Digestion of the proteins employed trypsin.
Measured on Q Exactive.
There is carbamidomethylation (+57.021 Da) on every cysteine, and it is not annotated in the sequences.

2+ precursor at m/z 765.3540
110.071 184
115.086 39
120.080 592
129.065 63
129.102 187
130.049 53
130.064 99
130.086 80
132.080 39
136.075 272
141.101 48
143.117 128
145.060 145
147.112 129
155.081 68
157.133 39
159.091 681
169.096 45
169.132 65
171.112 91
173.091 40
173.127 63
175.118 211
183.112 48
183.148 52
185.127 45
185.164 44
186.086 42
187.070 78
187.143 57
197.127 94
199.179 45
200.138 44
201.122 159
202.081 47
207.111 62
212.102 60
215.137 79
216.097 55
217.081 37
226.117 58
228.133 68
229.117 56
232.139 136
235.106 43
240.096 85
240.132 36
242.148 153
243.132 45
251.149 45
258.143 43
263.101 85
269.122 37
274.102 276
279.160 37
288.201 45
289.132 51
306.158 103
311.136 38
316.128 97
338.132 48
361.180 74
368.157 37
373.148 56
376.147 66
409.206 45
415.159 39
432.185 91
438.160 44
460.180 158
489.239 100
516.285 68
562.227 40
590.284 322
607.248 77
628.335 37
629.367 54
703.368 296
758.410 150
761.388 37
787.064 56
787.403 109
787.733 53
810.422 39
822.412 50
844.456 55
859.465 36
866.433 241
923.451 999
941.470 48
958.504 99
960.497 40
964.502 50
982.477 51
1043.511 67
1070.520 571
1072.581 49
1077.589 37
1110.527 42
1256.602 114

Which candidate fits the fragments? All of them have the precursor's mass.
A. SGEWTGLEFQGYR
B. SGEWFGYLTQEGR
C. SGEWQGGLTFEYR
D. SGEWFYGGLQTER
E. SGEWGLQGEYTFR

Answer B: SGEWFGYLTQEGR.

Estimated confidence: almost certain
Ions assigned: imm(F) = 120.080, imm(Y) = 136.075, b2 = 145.060, imm(W) = 159.091, y1 = 175.118, internal-GE = 187.070, internal-LT-CO = 187.143, internal-LT-H2O = 197.127, internal-LT = 215.137, y2 = 232.139, b3 = 274.102, internal-EW = 316.128, y3 = 361.180, internal-FGY = 368.157, internal-GEW = 373.148, a4 = 432.185, b4 = 460.180, y4 = 489.239, y5 = 590.284, b5 = 607.248, y6 = 703.368, y7 = 866.433, y8 = 923.451, y9 = 1070.520, y10 = 1256.602
Probable co-eluting peptide: FDIQANSTTLQLNSQLNNIR (3+, m/z 764.07): b2 = 263.101, y2 = 288.201, y4 = 516.285, y5 = 629.367, y7 = 844.456, y8 = 958.504